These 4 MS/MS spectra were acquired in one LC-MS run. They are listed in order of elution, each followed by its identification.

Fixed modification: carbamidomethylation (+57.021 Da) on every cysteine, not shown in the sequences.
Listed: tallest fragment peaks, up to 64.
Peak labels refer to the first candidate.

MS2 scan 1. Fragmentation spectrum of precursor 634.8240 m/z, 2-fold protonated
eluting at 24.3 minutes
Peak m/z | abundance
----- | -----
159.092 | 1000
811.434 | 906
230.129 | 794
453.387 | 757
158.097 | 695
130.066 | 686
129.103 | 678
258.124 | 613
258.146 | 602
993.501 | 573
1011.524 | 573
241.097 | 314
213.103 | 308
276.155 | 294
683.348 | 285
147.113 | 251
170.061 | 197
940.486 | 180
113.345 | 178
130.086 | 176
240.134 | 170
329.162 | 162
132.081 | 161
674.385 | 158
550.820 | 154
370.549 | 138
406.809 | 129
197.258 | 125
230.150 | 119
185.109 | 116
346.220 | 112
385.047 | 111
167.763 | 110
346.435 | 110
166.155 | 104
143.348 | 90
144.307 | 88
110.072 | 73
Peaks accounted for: 110.072 -> immonium H, 129.103 -> y1-H2O, 130.086 -> y1-NH3, 147.113 -> y1, 159.092 -> immonium W, 230.129 -> a2, 258.124 -> b2, 258.146 -> y2-H2O, 276.155 -> y2, 329.162 -> b3, 674.385 -> y5, 811.434 -> y6, 940.486 -> y7, 993.501 -> b8, 1011.524 -> y8
Peptide call: WAAEHRLEEK
Certainty: near certain
Competing matches: none found

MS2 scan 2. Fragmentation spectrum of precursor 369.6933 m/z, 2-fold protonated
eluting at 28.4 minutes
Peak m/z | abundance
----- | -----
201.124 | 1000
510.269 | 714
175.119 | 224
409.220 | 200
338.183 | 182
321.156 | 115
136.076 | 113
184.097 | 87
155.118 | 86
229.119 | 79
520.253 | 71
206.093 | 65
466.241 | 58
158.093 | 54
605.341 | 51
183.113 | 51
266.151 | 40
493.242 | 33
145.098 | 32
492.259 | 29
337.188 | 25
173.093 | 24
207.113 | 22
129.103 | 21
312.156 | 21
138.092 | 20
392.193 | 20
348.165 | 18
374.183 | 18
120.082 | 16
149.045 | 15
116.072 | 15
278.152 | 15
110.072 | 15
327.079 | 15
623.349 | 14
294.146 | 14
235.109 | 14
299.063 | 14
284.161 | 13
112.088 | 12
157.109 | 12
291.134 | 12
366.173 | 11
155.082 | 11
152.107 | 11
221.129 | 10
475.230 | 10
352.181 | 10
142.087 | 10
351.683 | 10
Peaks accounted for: 112.088 -> immonium R-NH3, 136.076 -> immonium Y, 145.098 -> internal TA-CO, 155.082 -> internal TA-H2O, 157.109 -> y1-H2O, 158.093 -> y1-NH3, 173.093 -> internal TA, 175.119 -> y1, 201.124 -> a2, 207.113 -> internal AY-CO, 229.119 -> b2, 235.109 -> internal AY, 312.156 -> b3-H2O, 321.156 -> y2-NH3, 338.183 -> y2, 392.193 -> y3-NH3, 409.220 -> y3, 492.259 -> y4-H2O, 493.242 -> y4-NH3, 510.269 -> y4, 605.341 -> y5-H2O, 623.349 -> y5
Peptide call: N(deam)LTAYR
Certainty: near certain
Competing matches: none found

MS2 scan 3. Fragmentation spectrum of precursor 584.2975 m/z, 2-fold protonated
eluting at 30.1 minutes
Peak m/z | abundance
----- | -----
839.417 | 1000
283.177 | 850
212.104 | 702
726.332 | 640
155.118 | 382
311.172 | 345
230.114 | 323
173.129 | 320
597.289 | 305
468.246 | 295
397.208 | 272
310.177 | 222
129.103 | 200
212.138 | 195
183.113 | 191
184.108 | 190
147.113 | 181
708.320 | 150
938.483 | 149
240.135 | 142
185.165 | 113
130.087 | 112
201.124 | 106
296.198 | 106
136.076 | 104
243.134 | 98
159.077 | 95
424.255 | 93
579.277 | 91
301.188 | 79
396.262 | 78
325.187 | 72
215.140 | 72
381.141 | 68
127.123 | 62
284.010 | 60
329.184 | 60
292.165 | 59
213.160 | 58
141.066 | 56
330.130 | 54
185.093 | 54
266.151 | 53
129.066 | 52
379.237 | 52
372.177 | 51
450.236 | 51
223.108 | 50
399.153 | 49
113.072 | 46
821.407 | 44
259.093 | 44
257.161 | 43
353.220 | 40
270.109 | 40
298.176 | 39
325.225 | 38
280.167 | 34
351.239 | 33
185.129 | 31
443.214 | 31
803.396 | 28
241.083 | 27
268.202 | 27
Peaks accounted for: 129.066 -> b2, 129.103 -> y1-H2O, 130.087 -> y1-NH3, 136.076 -> immonium Y, 141.066 -> internal GT-H2O, 147.113 -> y1, 159.077 -> internal GT, 173.129 -> internal TV-CO, 183.113 -> internal TV-H2O, 185.165 -> internal VL-CO, 201.124 -> internal TV, 212.104 -> b3-H2O, 213.160 -> internal VL, 215.140 -> internal LQ(deam)-CO, 230.114 -> b3, 241.083 -> internal Q(deam)E-H2O, 243.134 -> internal LQ(deam), 259.093 -> internal Q(deam)E, 292.165 -> y2-H2O, 301.188 -> a4, 310.177 -> y2, 311.172 -> b4-H2O, 329.184 -> b4, 330.130 -> internal Q(deam)EA, 372.177 -> internal LQ(deam)E, 397.208 -> y3, 424.255 -> b5-H2O, 443.214 -> internal LQ(deam)EA, 450.236 -> y4-H2O, 468.246 -> y4, 579.277 -> y5-H2O, 597.289 -> y5, 708.320 -> y6-H2O, 726.332 -> y6, 821.407 -> y7-H2O, 839.417 -> y7, 938.483 -> y8
Peptide call: AGTVLQ(deam)EASYK
Certainty: near certain
Competing matches: none found

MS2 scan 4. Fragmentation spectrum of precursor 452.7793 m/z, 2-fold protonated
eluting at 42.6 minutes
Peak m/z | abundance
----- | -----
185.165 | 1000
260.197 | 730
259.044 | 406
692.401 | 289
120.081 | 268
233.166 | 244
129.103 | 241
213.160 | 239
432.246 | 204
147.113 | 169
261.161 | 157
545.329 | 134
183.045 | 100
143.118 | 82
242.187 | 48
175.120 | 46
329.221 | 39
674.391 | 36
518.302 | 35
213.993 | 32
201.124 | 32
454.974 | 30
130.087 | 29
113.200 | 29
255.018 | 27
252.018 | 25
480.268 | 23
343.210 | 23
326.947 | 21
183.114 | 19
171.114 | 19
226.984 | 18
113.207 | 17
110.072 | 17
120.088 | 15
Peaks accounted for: 120.081 -> immonium F, 129.103 -> y1-H2O, 130.087 -> y1-NH3, 143.118 -> internal LG-CO, 147.113 -> y1, 171.114 -> internal LG, 185.165 -> a2, 213.160 -> b2, 233.166 -> internal LF-CO, 242.187 -> y2-H2O, 260.197 -> y2, 261.161 -> internal LF, 432.246 -> y4, 545.329 -> y5, 692.401 -> y6
Peptide call: VLFLGN(deam)LK
Certainty: near certain
Competing matches: none found

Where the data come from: The sample derives from Homo sapiens. Proteins were proteolysed with trypsin. Fragmented by HCD.